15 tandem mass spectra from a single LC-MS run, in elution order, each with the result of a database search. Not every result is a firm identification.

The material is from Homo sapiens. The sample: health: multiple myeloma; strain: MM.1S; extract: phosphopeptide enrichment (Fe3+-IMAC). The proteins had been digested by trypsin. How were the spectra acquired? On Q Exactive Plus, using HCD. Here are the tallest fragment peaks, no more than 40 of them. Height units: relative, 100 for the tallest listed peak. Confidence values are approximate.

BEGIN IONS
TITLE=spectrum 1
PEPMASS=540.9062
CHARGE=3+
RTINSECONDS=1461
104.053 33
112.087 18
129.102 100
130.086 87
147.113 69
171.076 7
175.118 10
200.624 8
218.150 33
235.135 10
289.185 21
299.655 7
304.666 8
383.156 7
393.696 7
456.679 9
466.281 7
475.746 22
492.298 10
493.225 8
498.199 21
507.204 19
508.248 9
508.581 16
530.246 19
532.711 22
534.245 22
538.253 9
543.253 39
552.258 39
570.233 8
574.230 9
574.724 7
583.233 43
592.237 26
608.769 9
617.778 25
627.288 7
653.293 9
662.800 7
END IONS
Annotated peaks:
ion	m/z
y(1) +K	147.113
y(2) +A	218.150
y(3) +A	289.185
b(3)^2+ +RSR	200.624
b(7)^2+	456.679
b(8)^2+ +T	507.204
y(1)-18	129.102
y(1)-17	130.086
b(4)-98^2+	235.135
b(5)-98^2+	299.655
b(6)-18^2+	383.156
b(8)-18^2+	498.199
b(10)-98^2+	552.258
b(10)-18^2+	592.237
b(11)-98^2+	617.778
b(12)-98^2+	653.293
precursor-98^3+	508.248
Imm-M	104.053
Imm-R-17	112.087
Best match: RSRS[Phospho]ESETSTMAAK
Certainty: 75%
Also possible: RS[Phospho]RSESETSTMAAK - 20%; RSRSES[Phospho]ETSTMAAK - 5%

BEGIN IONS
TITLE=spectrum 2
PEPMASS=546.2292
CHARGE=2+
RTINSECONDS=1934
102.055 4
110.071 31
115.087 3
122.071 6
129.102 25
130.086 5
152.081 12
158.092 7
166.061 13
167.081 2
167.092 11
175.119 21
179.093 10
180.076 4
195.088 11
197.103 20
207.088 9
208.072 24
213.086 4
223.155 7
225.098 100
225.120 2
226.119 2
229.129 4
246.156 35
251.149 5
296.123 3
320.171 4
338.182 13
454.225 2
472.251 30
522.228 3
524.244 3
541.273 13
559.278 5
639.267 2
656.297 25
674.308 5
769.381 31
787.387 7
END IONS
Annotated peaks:
ion	m/z
y(1) +R	175.119
y(2) +A	246.156
y(4) +PE	472.251
b(2) +SH	225.098
b(3) +L	338.182
y(1)-17	158.092
y(2)-17	229.129
y(5)-98	541.273
y(6)-98	656.297
y(7)-98	769.381
b(2)-18	207.088
b(3)-18	320.171
b(5)-98	522.228
a(2)	197.103
HL-28 internal	223.155
HL internal	251.149
Imm-E	102.055
Imm-H	110.071
Best match: SHLDS[Phospho]PEAR
Certainty: 99%
Also possible: none found

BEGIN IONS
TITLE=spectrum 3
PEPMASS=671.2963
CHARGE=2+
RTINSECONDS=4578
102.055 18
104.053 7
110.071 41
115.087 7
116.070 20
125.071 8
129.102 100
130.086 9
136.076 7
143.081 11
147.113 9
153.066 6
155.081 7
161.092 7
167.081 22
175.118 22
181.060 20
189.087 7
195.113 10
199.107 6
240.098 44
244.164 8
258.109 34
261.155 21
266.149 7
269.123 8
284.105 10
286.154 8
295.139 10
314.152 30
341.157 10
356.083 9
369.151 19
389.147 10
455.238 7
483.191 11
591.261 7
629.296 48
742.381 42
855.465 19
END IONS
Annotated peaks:
ion	m/z
y(1) +K	147.113
y(2) +N	261.155
y(4) +GH	455.238
y(6) +SS	629.296
y(7) +I	742.381
y(8) +L	855.465
b(2) +ST	189.087
b(3) +S[Phospho]	356.083
y(1)-18	129.102
y(1)-17	130.086
b(3)-98	258.109
b(4)-98	389.147
a(2)	161.092
SSGH internal	369.151
Imm-M	104.053
Imm-H	110.071
Best match: STS[Phospho]MLISSGHNK
Certainty: 75%
Also possible: S[Phospho]TSMLISSGHNK - 10%; ST[Phospho]SMLISSGHNK - 10%

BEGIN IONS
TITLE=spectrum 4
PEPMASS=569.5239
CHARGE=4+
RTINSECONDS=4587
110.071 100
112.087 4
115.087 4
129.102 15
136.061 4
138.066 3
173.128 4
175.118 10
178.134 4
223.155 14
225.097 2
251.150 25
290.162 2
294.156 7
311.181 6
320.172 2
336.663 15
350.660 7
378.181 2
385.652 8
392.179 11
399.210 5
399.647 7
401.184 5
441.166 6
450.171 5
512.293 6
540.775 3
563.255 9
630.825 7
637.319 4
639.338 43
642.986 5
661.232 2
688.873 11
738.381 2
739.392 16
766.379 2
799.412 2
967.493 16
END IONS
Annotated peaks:
ion	m/z
y(1) +R	175.118
y(3) +HS	399.210
y(4) +L	512.293
y(7) +ASE	799.412
y(9) +PA	967.493
y(12)^2+ +PGR	639.338
y(13)^2+ +V	688.873
y(14)^2+ +T	739.392
b(2) +HL	251.150
b(5) +S[Phospho]QD	661.232
b(6)^2+ +H	399.647
b(7)^2+ +T	450.171
y(12)-17^2+	630.825
b(3)-98	320.172
b(5)-98	563.255
b(6)-98^2+	350.660
b(7)-98^2+	401.184
b(7)-18^2+	441.166
a(2)	223.155
HS internal	225.097
PGR internal	311.181
Imm-H	110.071
Imm-R-17	112.087
Best match: HLS[Phospho]QDHTVPGRPAASELHSR
Certainty: 99%
Also possible: none found

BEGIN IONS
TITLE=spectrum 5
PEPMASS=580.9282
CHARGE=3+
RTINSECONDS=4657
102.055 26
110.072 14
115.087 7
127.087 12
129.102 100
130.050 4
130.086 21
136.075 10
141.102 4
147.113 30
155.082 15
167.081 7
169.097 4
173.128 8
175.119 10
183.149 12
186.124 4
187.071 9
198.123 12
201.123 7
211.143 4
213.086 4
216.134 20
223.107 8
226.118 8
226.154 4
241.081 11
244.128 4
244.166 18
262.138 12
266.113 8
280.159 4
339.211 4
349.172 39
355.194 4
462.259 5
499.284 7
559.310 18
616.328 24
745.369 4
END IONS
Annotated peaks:
ion	m/z
y(1) +K	147.113
y(2) +D	262.138
y(3) +S	349.172
y(4) +L	462.259
y(5) +P	559.310
y(5)^2+	280.159
y(6) +G	616.328
y(7) +E	745.369
b(2) +LS	201.123
y(1)-18	129.102
y(1)-17	130.086
y(2)-18	244.128
a(2)	173.128
Imm-E	102.055
Best match: LSKS[Phospho]QGGEEEGPLSDK
Certainty: 90%
Also possible: LS[Phospho]KSQGGEEEGPLSDK - 10%

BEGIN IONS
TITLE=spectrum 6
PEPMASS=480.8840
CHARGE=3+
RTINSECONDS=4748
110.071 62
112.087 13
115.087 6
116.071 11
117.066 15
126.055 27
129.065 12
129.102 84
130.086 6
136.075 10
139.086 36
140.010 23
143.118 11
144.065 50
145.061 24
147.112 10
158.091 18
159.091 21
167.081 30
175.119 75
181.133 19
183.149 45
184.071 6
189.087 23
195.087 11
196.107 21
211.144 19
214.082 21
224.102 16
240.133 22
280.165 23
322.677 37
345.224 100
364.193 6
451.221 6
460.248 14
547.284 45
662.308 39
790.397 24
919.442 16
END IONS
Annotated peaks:
ion	m/z
y(1) +R	175.119
y(3) +GL	345.224
y(4) +D	460.248
y(5) +S	547.284
y(6) +D	662.308
y(7) +K	790.397
y(8) +E	919.442
b(2) +SG	145.061
y(1)-17	158.091
y(8)-18^2+	451.221
b(3)-98	214.082
a(2)	117.066
Imm-R-17	112.087
Best match: SGS[Phospho]PLEKDSDGLR
Certainty: 95%
Also possible: none found

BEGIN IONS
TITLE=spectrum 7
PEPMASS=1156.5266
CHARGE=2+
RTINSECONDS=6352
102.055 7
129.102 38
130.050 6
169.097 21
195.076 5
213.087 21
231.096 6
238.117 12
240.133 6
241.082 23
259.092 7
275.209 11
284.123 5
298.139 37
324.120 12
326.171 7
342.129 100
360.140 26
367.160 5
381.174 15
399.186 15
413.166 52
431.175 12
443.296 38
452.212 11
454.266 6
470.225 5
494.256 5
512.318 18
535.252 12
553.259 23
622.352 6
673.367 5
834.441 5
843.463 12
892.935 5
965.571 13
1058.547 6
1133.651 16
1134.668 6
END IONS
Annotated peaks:
ion	m/z
y(2) +KK	275.209
y(4) +PA	443.296
b(1) +[Acetyl]-S	130.050
b(2) +E	259.092
b(3) +T	360.140
b(4) +A	431.175
y(1)-18	129.102
y(5)-98	512.318
y(9)-98	965.571
b(2)-18	241.082
b(3)-18	342.129
b(4)-18	413.166
a(1)	102.055
a(2)	231.096
AP internal	169.097
APA internal	240.133
PAE internal	298.139
PVE internal	326.171
ETAP internal	399.186
PVEK internal	454.266
PAETA internal	470.225
PAPVEK internal	622.352
Best match: [Acetyl]-SETAPAETAT[Phospho]PAPVEKS[Phospho]PAKK
Certainty: 60%
Also possible: [Acetyl]-SETAPAET[Phospho]ATPAPVEKS[Phospho]PAKK - 30%

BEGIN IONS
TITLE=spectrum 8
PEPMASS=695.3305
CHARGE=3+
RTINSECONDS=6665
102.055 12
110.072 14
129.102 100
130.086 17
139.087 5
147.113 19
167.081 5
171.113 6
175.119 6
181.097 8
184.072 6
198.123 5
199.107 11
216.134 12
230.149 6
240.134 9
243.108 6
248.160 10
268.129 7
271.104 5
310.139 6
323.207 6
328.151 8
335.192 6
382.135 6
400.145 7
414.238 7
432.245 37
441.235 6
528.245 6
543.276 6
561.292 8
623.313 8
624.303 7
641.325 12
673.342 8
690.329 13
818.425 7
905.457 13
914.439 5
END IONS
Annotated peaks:
ion	m/z
y(1) +K	147.113
y(2) +T	248.160
y(3) +S	335.192
y(4) +P	432.245
y(5) +E	561.292
y(6) +E	690.329
y(7) +K	818.425
y(8) +S	905.457
y(12)^2+	673.342
y(1)-18	129.102
y(1)-17	130.086
y(2)-18	230.149
y(4)-18	414.238
y(5)-18	543.276
b(2)-98	184.072
b(3)-98	271.104
b(4)-98	400.145
b(5)-98	528.245
b(6)-98	641.325
PT-28 internal	171.113
PT-18 internal	181.097
SK-18 internal	198.123
PT internal	199.107
SK internal	216.134
PTE-18 internal	310.139
PTE internal	328.151
LPTE internal	441.235
Imm-E	102.055
Best match: NS[Phospho]SEKLPTELSKEEPSTK
Certainty: 80%
Also possible: NSS[Phospho]EKLPTELSKEEPSTK - 20%

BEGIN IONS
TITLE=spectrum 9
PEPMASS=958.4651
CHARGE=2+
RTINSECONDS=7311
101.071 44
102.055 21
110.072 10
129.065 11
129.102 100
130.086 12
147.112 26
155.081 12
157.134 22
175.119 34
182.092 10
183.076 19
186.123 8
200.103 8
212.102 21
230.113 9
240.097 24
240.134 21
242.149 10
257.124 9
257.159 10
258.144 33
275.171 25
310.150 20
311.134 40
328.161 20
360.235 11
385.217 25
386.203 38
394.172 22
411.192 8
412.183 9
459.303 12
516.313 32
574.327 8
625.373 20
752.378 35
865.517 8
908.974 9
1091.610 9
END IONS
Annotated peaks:
ion	m/z
y(1) +K	147.112
y(2) +Q	275.171
y(4) +LQ	516.313
y(7) +HLV	865.517
y(9) +PE	1091.610
b(2) +QA	200.103
b(3) +Q	328.161
y(1)-18	129.102
y(1)-17	130.086
y(2)-18	257.159
y(2)-17	258.144
y(3)-18	385.217
y(3)-17	386.203
b(2)-18	182.092
b(2)-17	183.076
b(3)-18	310.150
b(3)-17	311.134
b(4)-17	412.183
a(1)	101.071
QT-18 internal	212.102
QT internal	230.113
LQ internal	242.149
QQ internal	257.124
Imm-E	102.055
Imm-H	110.072
Best match: QAQTQTS[Phospho]PEHLVLQQK
Certainty: 65%
Also possible: QAQTQT[Phospho]SPEHLVLQQK - 25%

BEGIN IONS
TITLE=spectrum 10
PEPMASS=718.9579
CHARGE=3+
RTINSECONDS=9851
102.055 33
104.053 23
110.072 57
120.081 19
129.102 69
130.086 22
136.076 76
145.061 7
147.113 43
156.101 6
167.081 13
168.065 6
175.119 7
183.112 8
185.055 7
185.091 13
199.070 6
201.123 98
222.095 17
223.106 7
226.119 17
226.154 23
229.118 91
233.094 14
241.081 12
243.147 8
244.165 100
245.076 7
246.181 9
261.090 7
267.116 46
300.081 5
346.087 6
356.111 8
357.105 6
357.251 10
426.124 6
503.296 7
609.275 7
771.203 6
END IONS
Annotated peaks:
ion	m/z
y(1) +K	147.113
y(2) +P	244.165
y(3) +L	357.251
b(2) +VE	229.118
y(1)-18	129.102
y(1)-17	130.086
y(2)-18	226.154
a(2)	201.123
GS internal	145.061
EM-28 internal	233.094
NK internal	243.147
EM internal	261.090
DDD internal	346.087
FNKL internal	503.296
Imm-E	102.055
Imm-M	104.053
Imm-F	120.081
Imm-Y	136.076
Best match: VEMYS[Phospho]GSDDDDDFNKLPK
Certainty: 35%
Also possible: VEMYSGS[Phospho]DDDDDFNKLPK - 20%; VEMY[Phospho]SGSDDDDDFNKLPK - 5%; another sequence or form - 40%

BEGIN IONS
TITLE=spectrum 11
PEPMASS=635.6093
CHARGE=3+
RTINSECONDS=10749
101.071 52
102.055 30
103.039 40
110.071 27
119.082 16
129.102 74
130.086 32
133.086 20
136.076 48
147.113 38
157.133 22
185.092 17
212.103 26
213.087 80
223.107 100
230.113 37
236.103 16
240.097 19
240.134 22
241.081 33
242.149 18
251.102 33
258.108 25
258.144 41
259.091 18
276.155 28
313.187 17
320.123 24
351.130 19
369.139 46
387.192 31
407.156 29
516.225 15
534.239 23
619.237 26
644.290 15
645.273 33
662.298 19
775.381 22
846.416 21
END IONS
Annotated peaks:
ion	m/z
y(1) +K	147.113
y(2) +E	276.155
y(4) +EE	534.239
y(5) +Q	662.298
y(6) +I	775.381
y(7) +A	846.416
b(2) +SY	251.102
y(1)-18	129.102
y(1)-17	130.086
y(2)-18	258.144
y(4)-18	516.225
y(5)-18	644.290
y(5)-17	645.273
b(3)-98	320.123
b(4)-98	407.156
b(6)-98	619.237
a(2)	223.107
SP internal	185.092
TQ-18 internal	212.103
PD internal	213.087
TQ internal	230.113
QE-18 internal	240.097
EE-18 internal	241.081
IQ internal	242.149
QE internal	258.108
EE internal	259.091
QAI internal	313.187
Imm-Q	101.071
Imm-E	102.055
Imm-Y	136.076
Best match: SYS[Phospho]SPDITQAIQEEEK
Certainty: 45%
Also possible: SYSS[Phospho]PDITQAIQEEEK - 40%; SYSSPDIT[Phospho]QAIQEEEK - 5%

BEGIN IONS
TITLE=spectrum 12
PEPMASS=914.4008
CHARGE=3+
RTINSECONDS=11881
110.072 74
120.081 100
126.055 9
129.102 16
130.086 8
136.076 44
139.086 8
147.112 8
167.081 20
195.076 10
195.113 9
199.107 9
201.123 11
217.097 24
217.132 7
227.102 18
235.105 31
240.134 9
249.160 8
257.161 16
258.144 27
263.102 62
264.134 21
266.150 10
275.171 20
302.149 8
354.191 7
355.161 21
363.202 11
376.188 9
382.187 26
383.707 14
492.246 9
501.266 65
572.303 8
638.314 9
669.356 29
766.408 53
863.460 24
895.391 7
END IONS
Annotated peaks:
ion	m/z
y(1) +K	147.112
y(2) +Q	275.171
y(4) +PE	501.266
y(5) +A	572.303
y(6) +P	669.356
y(7) +P	766.408
y(7)^2+	383.707
y(8) +P	863.460
b(2) +FD	263.102
b(3) +I	376.188
y(1)-18	129.102
y(1)-17	130.086
y(2)-18	257.161
y(2)-17	258.144
a(2)	235.105
PP internal	195.113
PT internal	199.107
PE internal	227.102
PPA internal	266.150
PEQ internal	355.161
PPPA internal	363.202
PFH internal	382.187
PPAPE internal	492.246
Imm-H	110.072
Imm-F	120.081
Imm-Y	136.076
Best match: FDIYDPFHPTDEAYS[Phospho]PPPAPEQK
Certainty: 85%
Also possible: another sequence or form - 15%

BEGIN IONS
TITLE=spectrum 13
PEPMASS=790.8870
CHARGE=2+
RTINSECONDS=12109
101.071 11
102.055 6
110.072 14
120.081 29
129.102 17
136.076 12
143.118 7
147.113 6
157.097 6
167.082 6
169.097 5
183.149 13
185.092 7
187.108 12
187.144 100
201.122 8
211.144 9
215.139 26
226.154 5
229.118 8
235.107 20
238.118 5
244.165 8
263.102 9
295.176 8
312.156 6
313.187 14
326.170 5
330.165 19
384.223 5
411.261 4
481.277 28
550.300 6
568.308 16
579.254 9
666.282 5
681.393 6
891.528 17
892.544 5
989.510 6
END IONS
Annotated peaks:
ion	m/z
y(1) +K	147.113
y(2) +P	244.165
y(5) +PAS[Phospho]	579.254
y(6) +S	666.282
y(9) +PLL	989.510
b(2) +TL	215.139
b(3) +D	330.165
y(1)-18	129.102
y(2)-18	226.154
y(3)-98	313.187
y(4)-98	384.223
y(5)-98	481.277
y(6)-98	568.308
y(7)-98	681.393
y(9)-98	891.528
b(3)-18	312.156
a(2)	187.144
SP-28 internal	157.097
SP-18 internal	167.082
PA internal	169.097
PL-28 internal	183.149
SP internal	185.092
LS internal	201.122
PL internal	211.144
LD internal	229.118
DF-28 internal	235.107
DF internal	263.102
DPL internal	326.170
PLLS internal	411.261
Imm-F	120.081
Best match: TLDFDPLLSPAS[Phospho]PK
Certainty: 99%
Also possible: none found

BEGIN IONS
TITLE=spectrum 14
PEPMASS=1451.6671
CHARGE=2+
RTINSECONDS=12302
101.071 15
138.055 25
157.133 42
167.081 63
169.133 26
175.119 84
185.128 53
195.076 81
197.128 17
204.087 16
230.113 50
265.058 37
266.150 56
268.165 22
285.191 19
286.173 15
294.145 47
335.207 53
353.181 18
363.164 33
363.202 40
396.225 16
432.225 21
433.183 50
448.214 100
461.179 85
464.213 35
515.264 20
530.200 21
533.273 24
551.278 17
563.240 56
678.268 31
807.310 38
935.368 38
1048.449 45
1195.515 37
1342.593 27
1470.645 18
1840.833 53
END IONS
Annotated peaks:
ion	m/z
y(1) +R	175.119
y(4) +SAD	448.214
y(5) +D	563.240
y(6) +D	678.268
y(7) +E	807.310
y(8) +Q	935.368
y(9) +L	1048.449
y(10) +F	1195.515
y(11) +F	1342.593
y(12) +Q	1470.645
y(16)	1840.833
b(2) +AL	185.128
b(3) +T	286.173
b(3)-18	268.165
b(4)-18	396.225
a(2)	157.133
PV-28 internal	169.133
PV internal	197.128
TQ internal	230.113
PS[Phospho] internal	265.058
PS[Phospho]PV internal	461.179
Imm-Q	101.071
Best match: ALTQPS[Phospho]PVSTPSSVQFFLQEDDSADR
Certainty: 55%
Also possible: ALTQPSPVST[Phospho]PSSVQFFLQEDDSADR - 30%; ALTQPSPVS[Phospho]TPSSVQFFLQEDDSADR - 10%

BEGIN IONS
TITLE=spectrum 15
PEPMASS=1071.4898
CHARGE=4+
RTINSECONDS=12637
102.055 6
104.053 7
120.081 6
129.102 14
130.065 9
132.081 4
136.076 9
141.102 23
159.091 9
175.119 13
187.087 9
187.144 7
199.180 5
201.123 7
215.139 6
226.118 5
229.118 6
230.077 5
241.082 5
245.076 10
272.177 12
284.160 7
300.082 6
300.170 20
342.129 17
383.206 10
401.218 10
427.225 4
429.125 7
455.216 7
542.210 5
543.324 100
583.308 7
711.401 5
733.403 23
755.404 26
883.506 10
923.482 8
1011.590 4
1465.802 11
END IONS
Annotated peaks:
ion	m/z
y(1) +R	175.119
y(5)	543.324
y(7) +PD	755.404
y(8) +K	883.506
y(9) +K	1011.590
y(13)	1465.802
y(13)^2+	733.403
b(2) +LW	300.170
b(3) +T	401.218
b(3)-18	383.206
a(2)	272.177
TL-28 internal	187.144
SL internal	201.123
TL internal	215.139
DL internal	229.118
ND internal	230.077
ED internal	245.076
DPE internal	342.129
LDPE internal	455.216
PEDLK internal	583.308
PEDLKK internal	711.401
Imm-E	102.055
Imm-M	104.053
Imm-W	159.091
Best match: LWTLS[Phospho]ANDMEDDSMDLIDSDELLDPEDLKKPDPASLR
Certainty: 20%
Also possible: LWTLSANDMEDDS[Phospho]MDLIDSDELLDPEDLKKPDPASLR - 20%; LWTLSANDMEDDSMDLIDS[Phospho]DELLDPEDLKKPDPASLR - 20%; another sequence or form - 40%